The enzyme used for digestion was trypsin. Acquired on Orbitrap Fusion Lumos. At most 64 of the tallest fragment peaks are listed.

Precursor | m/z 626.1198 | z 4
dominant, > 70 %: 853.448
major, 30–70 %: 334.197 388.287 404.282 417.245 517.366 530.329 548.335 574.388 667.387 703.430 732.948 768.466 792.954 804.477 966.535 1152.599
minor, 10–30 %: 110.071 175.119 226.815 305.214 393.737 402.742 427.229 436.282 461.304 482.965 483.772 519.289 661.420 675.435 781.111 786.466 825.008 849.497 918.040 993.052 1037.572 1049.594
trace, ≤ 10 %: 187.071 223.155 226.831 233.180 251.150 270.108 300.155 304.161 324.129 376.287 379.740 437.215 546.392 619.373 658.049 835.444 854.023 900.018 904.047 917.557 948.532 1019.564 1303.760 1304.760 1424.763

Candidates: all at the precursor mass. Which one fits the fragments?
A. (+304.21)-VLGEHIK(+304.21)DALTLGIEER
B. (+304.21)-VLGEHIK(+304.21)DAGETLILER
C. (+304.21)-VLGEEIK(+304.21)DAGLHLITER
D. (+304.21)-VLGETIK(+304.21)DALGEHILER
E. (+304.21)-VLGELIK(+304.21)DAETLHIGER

Option D. Matched b and y ions: 10 for A, 13 for B, 9 for C, 30 for D and 9 for E.

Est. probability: 0.99
Peak annotations: [(853.448, "y7"), (804.477, "b5"), (703.430, "b4"), (732.948, "b8^2"), (404.282, "b1"), (667.387, "y5"), (768.466, "b9^2"), (530.329, "y4"), (574.388, "b3"), (548.335, "int. K(+304.21)D"), (792.954, "y11^2"), (966.535, "y8"), (417.245, "y3"), (334.197, "y5^2"), (517.366, "b2"), (1152.599, "y10"), (786.466, "b5-18"), (1037.572, "y9"), (918.040, "b12^2"), (305.214, "tag ion"), (675.435, "b7^2"), (175.119, "y1"), (1049.594, "y16^2"), (110.071, "imm H"), (427.229, "y7^2"), (661.420, "int. IK(+304.21)D"), (825.008, "b10^2"), (483.772, "y8^2"), (993.052, "y15^2"), (849.497, "y12^2"), (519.289, "y9^2"), (900.018, "y13^2"), (619.373, "int. K(+304.21)DA"), (324.129, "int. GEH"), (187.071, "int. GE"), (917.557, "b6"), (658.049, "b13^3"), (437.215, "int. LGEH"), (376.287, "a1"), (304.161, "y2"), (948.532, "y8-18"), (300.155, "int. LGE"), (835.444, "y7-18"), (223.155, "int. HI-28"), (1019.564, "y9-18"), (546.392, "a3"), (251.150, "int. HI")]